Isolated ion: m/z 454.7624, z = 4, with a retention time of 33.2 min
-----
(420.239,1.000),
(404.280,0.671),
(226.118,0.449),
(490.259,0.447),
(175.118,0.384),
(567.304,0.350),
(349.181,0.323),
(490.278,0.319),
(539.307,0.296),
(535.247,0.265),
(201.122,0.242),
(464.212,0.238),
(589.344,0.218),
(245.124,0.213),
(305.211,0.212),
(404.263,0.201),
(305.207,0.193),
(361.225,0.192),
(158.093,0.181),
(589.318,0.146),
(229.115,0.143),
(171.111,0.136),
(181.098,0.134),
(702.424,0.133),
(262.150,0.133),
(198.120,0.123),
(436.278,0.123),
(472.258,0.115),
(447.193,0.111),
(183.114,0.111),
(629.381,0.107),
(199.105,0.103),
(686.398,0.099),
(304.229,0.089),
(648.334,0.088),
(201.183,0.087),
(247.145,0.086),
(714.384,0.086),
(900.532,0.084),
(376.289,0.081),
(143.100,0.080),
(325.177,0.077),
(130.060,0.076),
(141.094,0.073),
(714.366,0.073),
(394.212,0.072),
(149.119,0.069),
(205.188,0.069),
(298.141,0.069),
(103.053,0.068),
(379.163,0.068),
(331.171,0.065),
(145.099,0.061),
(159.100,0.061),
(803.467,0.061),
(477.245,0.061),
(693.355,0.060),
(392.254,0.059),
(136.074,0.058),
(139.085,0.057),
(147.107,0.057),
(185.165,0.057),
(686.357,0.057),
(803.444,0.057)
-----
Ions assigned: 404.280 is b1, 490.259 is y4, 175.118 is y1, 245.124 is y2-NH3, 305.211 is tag ion, 361.225 is y3, 158.093 is y1-NH3, 702.424 is y6, 262.150 is y2, 472.258 is y4-H2O, 629.381 is b3, 900.532 is y8, 376.289 is a1, 803.467 is y7
Suggested sequence: (itraq8)-VPQVSTPTLVEVSR
Confidence in the match: firm
Theoretical neutral mass: 1815.0409 Da; Mass error: -11.2 ppm; Intensity explained: 29%; Backbone bonds with an ion: 9 of 13; Measured neutral mass: 1815.020 Da

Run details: The sample was taken from Felis catus. Recorded for this sample: time: 7 days post-infection. Enzymatic digestion was performed using trypsin. Instrument = TripleTOF 5600.